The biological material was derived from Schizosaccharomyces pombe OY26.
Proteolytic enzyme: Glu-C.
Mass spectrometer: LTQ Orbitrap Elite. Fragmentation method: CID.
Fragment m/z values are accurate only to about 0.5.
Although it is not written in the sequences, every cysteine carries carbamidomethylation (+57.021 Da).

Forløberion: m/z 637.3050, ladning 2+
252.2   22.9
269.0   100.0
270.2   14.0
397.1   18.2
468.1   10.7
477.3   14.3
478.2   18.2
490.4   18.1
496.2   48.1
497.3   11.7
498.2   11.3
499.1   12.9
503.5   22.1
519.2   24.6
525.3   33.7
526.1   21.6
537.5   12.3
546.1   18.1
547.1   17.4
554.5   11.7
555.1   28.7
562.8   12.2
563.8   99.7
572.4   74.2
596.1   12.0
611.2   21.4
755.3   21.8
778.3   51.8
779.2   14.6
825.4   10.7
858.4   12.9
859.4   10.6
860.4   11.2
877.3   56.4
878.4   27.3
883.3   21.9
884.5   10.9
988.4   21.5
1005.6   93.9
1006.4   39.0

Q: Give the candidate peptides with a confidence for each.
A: MHKVMQKNEE (secure, 99%)

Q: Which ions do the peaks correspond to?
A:
- y4, 519.2
- y6, 778.3
- y7, 877.3
- y8, 1005.6
- y8²⁺, 503.5
- b2, 269.0
- b3, 397.1
- b4, 496.2
- b6, 755.3
- b7, 883.3
- b9²⁺, 563.8
- y7-NH3, 860.4
- y8-NH3, 988.4
- b4-H2O, 478.2
- b4 isotope, 497.3
- y6 isotope, 779.2
- y7 isotope, 878.4
- b7 isotope, 884.5

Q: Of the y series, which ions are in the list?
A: y4, y6, y7 and y8.

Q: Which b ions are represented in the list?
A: b2, b3, b4, b6, b7 and b9.